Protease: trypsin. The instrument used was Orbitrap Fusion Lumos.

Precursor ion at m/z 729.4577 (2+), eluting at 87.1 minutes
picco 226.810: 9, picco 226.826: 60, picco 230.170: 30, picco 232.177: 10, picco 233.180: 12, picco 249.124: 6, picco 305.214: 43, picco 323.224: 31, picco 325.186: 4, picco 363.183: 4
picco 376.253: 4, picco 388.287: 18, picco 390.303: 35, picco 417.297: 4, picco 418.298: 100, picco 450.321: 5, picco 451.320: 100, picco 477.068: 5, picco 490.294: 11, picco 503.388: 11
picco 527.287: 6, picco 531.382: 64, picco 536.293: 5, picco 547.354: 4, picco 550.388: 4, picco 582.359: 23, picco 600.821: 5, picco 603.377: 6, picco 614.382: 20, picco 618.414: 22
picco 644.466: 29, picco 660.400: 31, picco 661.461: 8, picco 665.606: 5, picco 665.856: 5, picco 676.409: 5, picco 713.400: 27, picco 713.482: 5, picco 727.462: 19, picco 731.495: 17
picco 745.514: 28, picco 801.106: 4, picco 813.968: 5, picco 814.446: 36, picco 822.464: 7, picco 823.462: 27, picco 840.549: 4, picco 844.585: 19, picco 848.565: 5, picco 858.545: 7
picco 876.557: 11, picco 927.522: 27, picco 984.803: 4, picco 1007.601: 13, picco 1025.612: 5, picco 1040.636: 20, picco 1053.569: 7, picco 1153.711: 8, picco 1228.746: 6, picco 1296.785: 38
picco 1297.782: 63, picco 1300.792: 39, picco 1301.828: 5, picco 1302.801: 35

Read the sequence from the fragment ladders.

A neutral mass of 1456.901 Da follows from the precursor at m/z 729.4577 with charge 2+.

Take water plus a proton (19.018) as the start and read the y series from the C-terminus:
y1 451.320: +432.302 = K(+304.21)
y2 582.359: +131.039 = M
y3 713.400: +131.041 = M
y4 814.446: +101.046 = T
The gap from the last y ion to the whole peptide (MH+) is 643.46, which corresponds to residues not identified by this step

The b ions, taken from the N-terminus, build up from a proton (1.007):
b1 418.298: +417.291 = L/I with the terminal +304.21
b2 531.382: +113.084 = L/I
b3 644.466: +113.084 = L/I
b4 745.514: +101.048 = T
b5 876.557: +131.043 = M
b6 1007.601: +131.044 = M
MH+ - H2O - last b ion: 432.30 = K(+304.21)

The peptide that matches is (tmtpro)-LILTMMK(tmtpro), with a calculated mass of 1456.901 Da. The steps do not tell L from I, so the letters chosen there are not shown by the ladders.

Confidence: very high, 99%
Peak annotations:
305.214 cleaved tag
390.303 a1+
418.298 b1+
451.320 y1+
503.388 a2+
531.382 b2+
582.359 y2+
644.466 b3+
713.400 y3+
745.514 b4+
814.446 y4+
858.545 b5-H2O+
876.557 b5+
1007.601 b6+